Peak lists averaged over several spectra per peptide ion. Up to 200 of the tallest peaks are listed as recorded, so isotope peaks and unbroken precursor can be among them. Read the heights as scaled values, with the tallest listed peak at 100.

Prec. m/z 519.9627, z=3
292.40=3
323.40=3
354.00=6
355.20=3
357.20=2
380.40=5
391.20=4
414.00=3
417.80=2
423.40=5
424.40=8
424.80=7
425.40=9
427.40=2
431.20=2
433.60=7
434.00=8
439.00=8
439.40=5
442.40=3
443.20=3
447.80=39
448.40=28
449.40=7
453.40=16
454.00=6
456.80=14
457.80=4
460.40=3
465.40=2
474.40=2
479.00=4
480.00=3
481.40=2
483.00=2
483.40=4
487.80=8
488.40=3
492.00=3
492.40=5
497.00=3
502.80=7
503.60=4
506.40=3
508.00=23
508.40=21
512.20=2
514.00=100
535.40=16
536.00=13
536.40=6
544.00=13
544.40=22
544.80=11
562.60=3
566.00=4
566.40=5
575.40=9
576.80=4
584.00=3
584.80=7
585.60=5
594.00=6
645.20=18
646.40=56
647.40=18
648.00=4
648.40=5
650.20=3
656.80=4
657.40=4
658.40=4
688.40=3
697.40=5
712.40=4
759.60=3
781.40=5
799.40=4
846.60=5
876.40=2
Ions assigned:
ion	m/z
b8-H2O 2+	447.80
b4-H2O	453.40
b8 2+	456.80
y4	460.40
y9 2+	487.80
p-H2O 3+	514.00
y10-H2O 2+	535.40
y10 2+	544.40
y5	575.40
y6	646.40
y6 isotope	647.40
b6	712.40
y7	759.60
b7	799.40
y8	846.60
Best match: ELEVLQSIADLTVK, 99%
PTMs: none
Bond coverage: 7 of 13
Residues the ladder does not order: E1-V4, L11-K14

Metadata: Sample source (organism): Danio rerio. Acquired with CID fragmentation. Fragments were measured at unit resolution, so match them within 0.5 m/z.